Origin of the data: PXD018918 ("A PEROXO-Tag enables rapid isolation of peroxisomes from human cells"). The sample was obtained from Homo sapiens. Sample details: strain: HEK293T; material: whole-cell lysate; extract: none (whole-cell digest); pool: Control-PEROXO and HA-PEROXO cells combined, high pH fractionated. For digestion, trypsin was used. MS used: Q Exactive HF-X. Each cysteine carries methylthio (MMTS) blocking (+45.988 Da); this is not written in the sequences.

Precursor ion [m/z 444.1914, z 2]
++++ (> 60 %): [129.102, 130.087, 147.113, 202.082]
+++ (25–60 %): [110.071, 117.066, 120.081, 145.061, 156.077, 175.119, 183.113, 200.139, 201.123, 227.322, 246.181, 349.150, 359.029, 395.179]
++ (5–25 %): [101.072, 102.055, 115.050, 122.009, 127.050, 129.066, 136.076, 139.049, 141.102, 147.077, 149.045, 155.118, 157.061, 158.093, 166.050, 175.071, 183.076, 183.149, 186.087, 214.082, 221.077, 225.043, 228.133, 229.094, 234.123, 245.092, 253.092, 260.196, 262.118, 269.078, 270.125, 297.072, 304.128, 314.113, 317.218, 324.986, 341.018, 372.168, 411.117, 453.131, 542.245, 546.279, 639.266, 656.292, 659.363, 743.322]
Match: GSSNFCVK (high)
Elemental formula: C36H58N10O12S2
Precursor mass error: +0.6 ppm
Intensity explained: 44%
Cleavages seen: 6 of 7
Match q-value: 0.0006
Source protein: S-adenosylhomocysteine hydrolase-like protein 1 (AHCYL1, O43865)
Position in protein: 101-108
Observed mass: 886.368 Da
Explained peaks: a2 at 117.066; imm. F at 120.081; b2-H2O at 127.050; y1-H2O at 129.102; y1-NH3 at 130.087; b2 at 145.061; y1 at 147.113; b3-H2O at 214.082; y2 at 246.181; internal SNF at 349.150; y6++ at 372.168; y3 at 395.179; internal NFC at 411.117; y4 at 542.245; y5-NH3 at 639.266; y5 at 656.292; y6 at 743.322